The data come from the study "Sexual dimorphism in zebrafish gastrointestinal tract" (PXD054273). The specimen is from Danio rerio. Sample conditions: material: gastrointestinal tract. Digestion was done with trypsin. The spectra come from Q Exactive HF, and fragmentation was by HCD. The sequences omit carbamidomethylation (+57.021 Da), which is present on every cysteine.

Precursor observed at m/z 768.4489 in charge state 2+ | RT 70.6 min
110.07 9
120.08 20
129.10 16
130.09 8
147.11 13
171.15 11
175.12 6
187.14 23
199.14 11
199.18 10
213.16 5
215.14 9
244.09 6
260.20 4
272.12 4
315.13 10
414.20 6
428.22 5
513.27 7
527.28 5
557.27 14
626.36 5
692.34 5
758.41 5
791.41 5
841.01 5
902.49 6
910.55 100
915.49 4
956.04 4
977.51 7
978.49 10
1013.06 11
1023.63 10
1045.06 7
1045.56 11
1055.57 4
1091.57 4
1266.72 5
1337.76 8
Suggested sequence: VVADQIPQLVQGLR [90%]
Modified residues: none
Precursor error: +0.1 ppm
Backbone bonds with an ion: 5 of 13
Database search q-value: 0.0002
Precursor neutral mass: 1534.883 Da
Ions assigned: a2 171.15, y1 175.12, b2 199.14, internal-ADQ 315.13, internal-VADQ 414.20, internal-ADQI 428.22, b5 513.27, b6 626.36, y8 910.55, y9 1023.63, y11 1266.72, y12 1337.76